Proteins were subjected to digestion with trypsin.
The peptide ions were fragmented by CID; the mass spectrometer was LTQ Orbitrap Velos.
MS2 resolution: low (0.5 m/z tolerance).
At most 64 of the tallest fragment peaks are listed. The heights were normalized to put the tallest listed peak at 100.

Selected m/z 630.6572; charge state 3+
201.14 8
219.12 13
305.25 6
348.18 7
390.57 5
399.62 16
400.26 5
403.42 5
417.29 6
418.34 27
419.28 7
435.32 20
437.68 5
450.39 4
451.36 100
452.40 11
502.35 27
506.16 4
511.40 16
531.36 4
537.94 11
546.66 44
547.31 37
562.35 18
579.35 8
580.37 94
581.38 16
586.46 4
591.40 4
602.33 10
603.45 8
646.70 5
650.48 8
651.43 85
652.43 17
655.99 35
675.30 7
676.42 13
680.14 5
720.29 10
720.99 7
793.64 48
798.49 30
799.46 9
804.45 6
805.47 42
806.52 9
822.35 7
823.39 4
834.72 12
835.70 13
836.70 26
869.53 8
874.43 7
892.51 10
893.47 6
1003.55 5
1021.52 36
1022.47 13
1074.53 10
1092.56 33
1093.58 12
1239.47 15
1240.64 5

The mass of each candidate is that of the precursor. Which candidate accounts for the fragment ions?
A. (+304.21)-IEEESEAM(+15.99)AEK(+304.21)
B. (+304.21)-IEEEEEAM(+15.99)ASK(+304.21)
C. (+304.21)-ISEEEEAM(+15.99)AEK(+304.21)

(+304.21)-IEEESEAM(+15.99)AEK(+304.21), choice A.

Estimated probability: 99%
Annotated peaks: 418.34 (b1), 419.28 (b1 isotope), 435.32 (y5²⁺), 451.36 (y1), 452.40 (y1 isotope), 502.35 (b6-H2O²⁺), 511.40 (b6²⁺), 537.94 (b7-H2O²⁺), 546.66 (b7²⁺), 562.35 (y2-H2O), 580.37 (y2), 581.38 (y2 isotope), 651.43 (y3), 652.43 (y3 isotope), 655.99 (b9²⁺), 676.42 (b3), 720.29 (b10²⁺), 798.49 (y4), 799.46 (y4 isotope), 805.47 (b4), 806.52 (b4 isotope), 869.53 (y5), 874.43 (b5-H2O), 892.51 (b5), 893.47 (b5 isotope), 1003.55 (b6-H2O), 1021.52 (b6), 1022.47 (b6 isotope), 1074.53 (b7-H2O), 1092.56 (b7), 1093.58 (b7 isotope), 1239.47 (b8), 1240.64 (b8 isotope)